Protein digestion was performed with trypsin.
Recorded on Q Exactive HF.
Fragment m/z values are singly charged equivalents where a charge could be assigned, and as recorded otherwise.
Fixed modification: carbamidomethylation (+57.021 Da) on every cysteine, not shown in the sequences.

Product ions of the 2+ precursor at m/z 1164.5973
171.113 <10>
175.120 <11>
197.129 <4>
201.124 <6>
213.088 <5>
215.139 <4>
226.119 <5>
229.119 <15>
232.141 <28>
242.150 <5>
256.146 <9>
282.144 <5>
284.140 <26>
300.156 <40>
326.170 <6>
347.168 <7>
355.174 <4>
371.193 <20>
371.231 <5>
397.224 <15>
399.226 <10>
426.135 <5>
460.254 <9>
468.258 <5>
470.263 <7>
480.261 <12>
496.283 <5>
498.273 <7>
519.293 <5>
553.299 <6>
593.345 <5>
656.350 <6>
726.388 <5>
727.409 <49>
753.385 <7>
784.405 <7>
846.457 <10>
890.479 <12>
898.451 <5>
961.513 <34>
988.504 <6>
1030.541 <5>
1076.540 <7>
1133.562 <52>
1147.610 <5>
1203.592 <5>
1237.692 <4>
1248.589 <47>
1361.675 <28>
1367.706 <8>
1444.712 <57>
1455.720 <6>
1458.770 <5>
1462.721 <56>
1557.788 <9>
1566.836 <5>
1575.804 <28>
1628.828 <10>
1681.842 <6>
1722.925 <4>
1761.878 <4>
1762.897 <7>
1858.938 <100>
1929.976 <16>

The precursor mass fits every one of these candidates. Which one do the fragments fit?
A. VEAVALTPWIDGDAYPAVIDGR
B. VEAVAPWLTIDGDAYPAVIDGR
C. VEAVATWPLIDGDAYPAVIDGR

B.

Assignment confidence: confident
Assigned peaks:
int(AV)	171.113
y1	175.120
int(LT-H2O)	197.129
a2	201.124
int(LT)	215.139
b2	229.119
y2	232.141
int(AVA)	242.150
int(PW-CO)	256.146
b3-H2O	282.144
int(PW)	284.140
b3	300.156
y3	347.168
int(EAVA)	371.193
a4	371.231
int(PWL)	397.224
b4	399.226
y4	460.254
b5	470.263
int(PWLT)	498.273
int(PAVIDG)	553.299
int(PWLTID)	726.388
y7	727.409
y8	890.479
y9	961.513
y10	1076.540
y11	1133.562
y12	1248.589
y13	1361.675
y14-H2O	1444.712
y14	1462.721
y15-H2O	1557.788
y15	1575.804
y16	1761.878
y17	1858.938
y18	1929.976